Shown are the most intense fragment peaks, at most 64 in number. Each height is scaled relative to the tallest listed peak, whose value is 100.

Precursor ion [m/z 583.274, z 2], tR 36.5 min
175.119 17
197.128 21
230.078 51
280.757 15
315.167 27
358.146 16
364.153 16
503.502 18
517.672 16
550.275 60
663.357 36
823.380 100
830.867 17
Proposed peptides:
#1 DGGIC[Carbamidomethyl]IFNGGR (0.99)
Modifications: carbamidomethylation on C5
Calculated mass: 1164.5346 Da
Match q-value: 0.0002
Protein: F-box only protein 11 (FBXO11, Q86XK2)
Order not shown by the fragments: D1-G3, I4-C5, F7-G10
Ion assignments:
175.119 y1
230.078 b3
550.275 y5
663.357 y6

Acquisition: Species sampled: Homo sapiens. Recorded for this sample: material: cell lysate affinity pull-down. Proteins were cut into peptides with trypsin. Spectra were acquired by HCD fragmentation; the instrument was Q Exactive Plus.